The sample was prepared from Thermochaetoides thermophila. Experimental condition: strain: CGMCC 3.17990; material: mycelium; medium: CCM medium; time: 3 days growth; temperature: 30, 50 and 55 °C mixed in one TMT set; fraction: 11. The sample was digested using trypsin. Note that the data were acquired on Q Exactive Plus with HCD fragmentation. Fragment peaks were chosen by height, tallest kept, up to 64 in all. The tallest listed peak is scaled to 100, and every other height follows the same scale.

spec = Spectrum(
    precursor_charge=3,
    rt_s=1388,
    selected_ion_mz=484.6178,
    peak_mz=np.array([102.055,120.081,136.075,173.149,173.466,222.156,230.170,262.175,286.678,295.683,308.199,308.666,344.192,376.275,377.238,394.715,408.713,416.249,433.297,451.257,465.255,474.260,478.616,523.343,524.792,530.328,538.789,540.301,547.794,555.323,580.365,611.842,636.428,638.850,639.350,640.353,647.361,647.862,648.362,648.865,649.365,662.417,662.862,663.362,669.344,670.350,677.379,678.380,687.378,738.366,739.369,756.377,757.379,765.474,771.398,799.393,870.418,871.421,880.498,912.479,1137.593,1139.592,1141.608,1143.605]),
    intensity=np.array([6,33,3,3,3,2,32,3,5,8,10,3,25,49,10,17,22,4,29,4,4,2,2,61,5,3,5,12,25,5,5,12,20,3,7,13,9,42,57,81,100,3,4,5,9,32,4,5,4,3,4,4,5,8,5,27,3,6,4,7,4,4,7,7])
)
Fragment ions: y1 376.275 | y2 523.343 | y2++ 262.175 | y3 636.428 | y4 765.474 | y5 880.498 | b1 416.249 | b2++ 286.678 | b3 687.378 | b3++ 344.192 | b4++ 408.713 | b5++ 465.255 | b6++ 538.789 | b2-NH3 555.323 | b3-NH3 670.350 | b4-NH3 799.393 | b5-NH3 912.479 | precursor-H2O+++ 478.616 | imm E 102.055 | imm F 120.081 | intact tag 230.170
Best hit: [+229.1629]-WRDELFK[+229.1629] - confident, 99%
Modifications: a TMT 6/10/11-plex tag on the N-terminus and a TMT 6/10/11-plex tag on K7 | Chemical formula: C63[13C]8H108N14[15N]2O16 | Calculated monoisotopic mass: 1450.8338 Da | Mass error: -1.6 ppm | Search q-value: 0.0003 | Protein's organism: Chaetomium thermophilum | Measured neutral mass: 1450.832 Da
Likely co-fragmented peptide: [+229.1629]-FYESNFGK[+229.1629], 3+, precursor 483.93. Ions: y2 433.297 | b2 540.301 | y3 580.365 | b3 669.344 | b4 756.377 | b5 870.418